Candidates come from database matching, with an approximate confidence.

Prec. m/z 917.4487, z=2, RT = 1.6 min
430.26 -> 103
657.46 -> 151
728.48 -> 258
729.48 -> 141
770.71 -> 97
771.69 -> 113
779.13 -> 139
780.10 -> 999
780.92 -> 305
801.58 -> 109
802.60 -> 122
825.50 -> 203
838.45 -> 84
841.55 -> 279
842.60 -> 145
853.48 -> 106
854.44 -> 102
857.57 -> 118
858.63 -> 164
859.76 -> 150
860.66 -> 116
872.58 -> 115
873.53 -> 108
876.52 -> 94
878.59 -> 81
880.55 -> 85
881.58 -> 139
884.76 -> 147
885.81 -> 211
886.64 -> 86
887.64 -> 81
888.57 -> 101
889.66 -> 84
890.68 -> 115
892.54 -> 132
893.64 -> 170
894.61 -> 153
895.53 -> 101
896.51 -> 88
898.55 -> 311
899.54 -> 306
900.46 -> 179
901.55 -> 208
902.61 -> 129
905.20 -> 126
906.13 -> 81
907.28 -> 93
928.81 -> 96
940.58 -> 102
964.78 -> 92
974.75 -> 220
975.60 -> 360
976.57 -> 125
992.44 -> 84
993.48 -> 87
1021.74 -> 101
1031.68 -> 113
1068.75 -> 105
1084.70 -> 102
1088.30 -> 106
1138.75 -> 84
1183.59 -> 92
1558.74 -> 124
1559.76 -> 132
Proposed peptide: NC(+57.02)PM(+15.99)M(+15.99)DLVIANIAALR (confidence 85%); alternatively NC(+57.02)PM(+15.99)MDQVIANIAALR isolated at M+1 (confidence 15%)
Chemical formula: C76H132N22O24S3
Theoretical neutral mass: 1832.8947 Da
Error: -6.5 ppm
Matched intensity: 30%
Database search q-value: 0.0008
Fragment matches (top candidate): 780.10 is y14 2+, 975.60 is b8-H2O, 841.55 is y8, 728.48 is y7, 657.46 is y6, 842.60 is y8 iso1, 729.48 is y7 iso1, 1559.76 is y14, 976.57 is b8-H2O iso1, 430.26 is y4, 940.58 is y9, 993.48 is b8

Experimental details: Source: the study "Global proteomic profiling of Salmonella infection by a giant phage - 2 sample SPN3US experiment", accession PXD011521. The digesting enzyme was trypsin. Instrument of acquisition: LTQ Orbitrap Velos. Low-resolution MS/MS; allow 0.5 m/z on fragment masses.